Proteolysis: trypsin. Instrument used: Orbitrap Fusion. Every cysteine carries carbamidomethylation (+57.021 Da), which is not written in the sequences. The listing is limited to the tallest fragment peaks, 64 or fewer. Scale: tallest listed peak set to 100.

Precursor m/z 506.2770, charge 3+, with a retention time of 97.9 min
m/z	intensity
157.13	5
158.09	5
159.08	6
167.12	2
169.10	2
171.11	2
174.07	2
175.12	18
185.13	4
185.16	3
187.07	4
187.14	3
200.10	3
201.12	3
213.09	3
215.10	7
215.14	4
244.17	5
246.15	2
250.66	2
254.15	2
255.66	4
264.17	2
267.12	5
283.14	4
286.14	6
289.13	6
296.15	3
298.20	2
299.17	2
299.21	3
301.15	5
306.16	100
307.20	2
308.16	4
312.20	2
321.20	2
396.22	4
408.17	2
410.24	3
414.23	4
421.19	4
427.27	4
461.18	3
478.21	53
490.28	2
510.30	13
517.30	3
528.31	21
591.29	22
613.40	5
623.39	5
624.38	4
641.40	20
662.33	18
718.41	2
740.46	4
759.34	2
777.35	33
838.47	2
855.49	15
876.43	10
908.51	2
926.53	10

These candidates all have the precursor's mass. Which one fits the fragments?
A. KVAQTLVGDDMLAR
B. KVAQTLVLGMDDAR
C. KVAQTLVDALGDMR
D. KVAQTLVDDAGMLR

Choose C, KVAQTLVDALGDMR. Matched fragment ions of the b and y series: 11 for A, 10 for B, 17 for C and 11 for D.

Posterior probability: 99%
Fragment matches: 157.13: AL-CO internal | 158.09: y1-NH3 | 159.08: DA-CO internal | 171.11: VA internal | 175.12: y1 | 185.13: AL internal | 187.07: DA internal | 187.14: TL-CO internal | 200.10: AQ internal | 215.10: VD internal | 215.14: TL internal | 255.66: b5-H2O(2+) | 283.14: AQT-H2O internal | 286.14: VDA internal | 289.13: y2-NH3 | 296.15: y5(2+) | 299.17: VAQ internal | 299.21: b3 | 301.15: AQT internal | 306.16: y2 | 312.20: b6-H2O(2+) | 321.20: b6(2+) | 410.24: b4-NH3 | 414.23: AQTL internal | 421.19: y3 | 427.27: b4 | 461.18: y4-NH3 | 478.21: y4 | 510.30: b5-H2O | 528.31: b5 | 591.29: y5 | 613.40: a6 | 623.39: b6-H2O | 641.40: b6 | 662.33: y6 | 740.46: b7 | 759.34: y7-H2O | 777.35: y7 | 838.47: b8-NH3 | 855.49: b8 | 876.43: y8 | 908.51: b9-H2O | 926.53: b9